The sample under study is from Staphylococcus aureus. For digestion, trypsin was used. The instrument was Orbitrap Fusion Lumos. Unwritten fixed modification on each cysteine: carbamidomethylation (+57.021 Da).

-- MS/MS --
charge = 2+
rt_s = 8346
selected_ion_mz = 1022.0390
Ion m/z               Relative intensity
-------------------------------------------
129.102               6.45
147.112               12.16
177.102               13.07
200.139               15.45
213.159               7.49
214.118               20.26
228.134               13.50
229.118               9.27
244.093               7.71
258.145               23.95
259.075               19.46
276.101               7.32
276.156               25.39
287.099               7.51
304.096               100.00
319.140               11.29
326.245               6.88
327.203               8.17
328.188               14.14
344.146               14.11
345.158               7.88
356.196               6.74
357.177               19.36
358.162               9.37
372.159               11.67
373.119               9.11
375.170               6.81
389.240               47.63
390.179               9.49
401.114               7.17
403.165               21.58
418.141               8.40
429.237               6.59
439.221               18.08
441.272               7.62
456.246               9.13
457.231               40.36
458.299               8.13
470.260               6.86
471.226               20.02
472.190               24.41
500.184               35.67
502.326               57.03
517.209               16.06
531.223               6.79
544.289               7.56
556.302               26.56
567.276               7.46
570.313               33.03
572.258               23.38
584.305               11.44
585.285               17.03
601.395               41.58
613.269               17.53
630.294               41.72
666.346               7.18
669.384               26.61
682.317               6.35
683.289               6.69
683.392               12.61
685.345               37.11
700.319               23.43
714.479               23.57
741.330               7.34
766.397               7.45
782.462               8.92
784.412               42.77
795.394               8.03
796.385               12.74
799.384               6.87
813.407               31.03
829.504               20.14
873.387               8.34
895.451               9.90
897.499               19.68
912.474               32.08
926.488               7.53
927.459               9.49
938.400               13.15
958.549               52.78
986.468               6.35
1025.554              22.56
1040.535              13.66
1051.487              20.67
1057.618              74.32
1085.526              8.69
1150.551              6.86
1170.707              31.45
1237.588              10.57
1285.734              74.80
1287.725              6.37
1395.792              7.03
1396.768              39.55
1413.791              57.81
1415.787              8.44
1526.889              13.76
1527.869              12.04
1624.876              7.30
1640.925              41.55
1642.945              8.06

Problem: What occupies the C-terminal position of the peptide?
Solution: Lysine, written K.

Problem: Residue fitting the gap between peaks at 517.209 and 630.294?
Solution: Spacing 113.085 -> leucine or isoleucine (L/I), residue mass 113.084.

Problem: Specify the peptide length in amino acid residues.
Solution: The peptide has 18 residues.

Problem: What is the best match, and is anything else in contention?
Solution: DGMVNLQDIVEDIVIIEK
How sure: 0.99

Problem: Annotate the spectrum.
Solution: 129.10 y1-H2O, 147.11 y1, 200.14 internal NL-CO, 213.16 internal IV, 214.12 internal VN, 228.13 internal NL, 229.12 internal DI, 244.09 internal QD, 258.15 y2-H2O, 276.10 a3, 276.16 y2, 304.10 b3, 326.25 internal IVI, 327.20 internal VNL, 328.19 internal DIV, 344.15 internal VED, 345.16 internal MVN, 356.20 internal NLQ, 357.18 internal LQD, 358.16 internal EDI, 375.17 a4, 389.24 y3, 403.17 b4, 441.27 internal DIVI, 456.25 internal QDIV, 457.23 internal DIVE, 470.26 internal LQDI, 500.18 b5-NH3, 502.33 y4, 517.21 b5, 601.40 y5, 613.27 b6-NH3, 630.29 b6, 714.48 y6, 741.33 b7-NH3, 829.50 y7, 873.39 b8, 958.55 y8, 986.47 b9, 1057.62 y9, 1085.53 b10, 1170.71 y10, 1285.73 y11, 1395.79 y12-H2O, 1396.77 y12-NH3, 1413.79 y12, 1526.89 y13, 1640.93 y14

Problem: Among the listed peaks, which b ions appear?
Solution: b3, b4, b5, b6, b8, b9 and b10.

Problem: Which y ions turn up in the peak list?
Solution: y1, y2, y3, y4, y5, y6, y7, y8, y9, y10, y11, y12, y13 and y14.

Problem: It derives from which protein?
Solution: DNA-binding protein (ylbN, W8TZV9), residues 109 to 126.